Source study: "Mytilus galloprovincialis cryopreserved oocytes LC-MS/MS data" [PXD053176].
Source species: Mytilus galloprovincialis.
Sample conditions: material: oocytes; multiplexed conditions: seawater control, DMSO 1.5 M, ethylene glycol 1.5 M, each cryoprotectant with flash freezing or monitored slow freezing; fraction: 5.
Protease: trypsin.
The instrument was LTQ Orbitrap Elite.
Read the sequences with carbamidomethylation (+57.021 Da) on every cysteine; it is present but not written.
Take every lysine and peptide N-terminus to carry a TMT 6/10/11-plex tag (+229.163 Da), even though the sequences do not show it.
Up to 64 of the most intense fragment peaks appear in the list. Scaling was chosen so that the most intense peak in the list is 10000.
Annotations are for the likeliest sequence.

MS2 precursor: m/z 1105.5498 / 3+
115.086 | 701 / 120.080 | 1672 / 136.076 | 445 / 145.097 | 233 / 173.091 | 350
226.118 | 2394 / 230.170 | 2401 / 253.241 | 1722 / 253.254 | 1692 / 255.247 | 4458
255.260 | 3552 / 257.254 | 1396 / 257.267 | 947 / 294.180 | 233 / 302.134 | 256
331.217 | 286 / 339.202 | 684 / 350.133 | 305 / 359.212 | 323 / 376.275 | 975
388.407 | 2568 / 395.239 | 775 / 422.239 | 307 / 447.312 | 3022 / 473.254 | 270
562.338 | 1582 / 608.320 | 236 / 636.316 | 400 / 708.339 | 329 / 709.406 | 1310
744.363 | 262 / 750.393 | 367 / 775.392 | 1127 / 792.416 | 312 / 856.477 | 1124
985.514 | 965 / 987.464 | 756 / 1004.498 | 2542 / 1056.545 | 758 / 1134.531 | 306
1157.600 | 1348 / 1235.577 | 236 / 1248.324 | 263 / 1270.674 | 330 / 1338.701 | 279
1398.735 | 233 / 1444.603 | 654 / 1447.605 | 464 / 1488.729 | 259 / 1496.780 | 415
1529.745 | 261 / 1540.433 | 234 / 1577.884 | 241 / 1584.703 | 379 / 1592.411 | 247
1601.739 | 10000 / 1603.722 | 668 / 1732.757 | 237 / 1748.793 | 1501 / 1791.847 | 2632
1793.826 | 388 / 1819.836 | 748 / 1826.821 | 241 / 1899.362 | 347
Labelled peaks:
376.28 y1 +K
447.31 y2 +A
562.34 y3 +D
709.41 y4 +F
856.48 y5 +F
985.51 y6 +E
1056.55 y7 +A
1157.60 y8 +T
1270.67 y9 +L
1398.74 y10 +Q
359.21 b1 +E
473.25 b2 +N
636.32 b3 +Y
792.42 b4 +R
1004.50 b6 +PD
708.34 b9++ +FTY
1601.74 b11 +AD
1748.79 b12 +F
1819.84 b13 +A
775.39 b4-NH3
987.46 b6-NH3
1134.53 b7-NH3
1235.58 b8-NH3
1584.70 b11-NH3
331.22 a1
608.32 a3
1791.85 a13
145.10 internal TA-CO
173.09 internal TA
226.12 internal PQ
302.13 internal TAE
339.20 internal PQL
350.13 internal YAD
120.08 Imm-F
136.08 Imm-Y
230.17 tag ion
Peptide candidates:
* ENYRPDFTYADFAPQLTAEFFDAK, probability 0.99
Modifications: only the fixed ones; Monoisotopic mass: 3313.6337 Da; Mass error: -1.9 ppm; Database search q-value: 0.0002; Protein match: alpha-L-fucosidase (MGAL_10B001413, A0A8B6EZJ5); Species: Mytilus galloprovincialis; Precursor neutral mass: 3313.628 Da; Order taken from the database: P5-D6, F7-Y9, A10-D11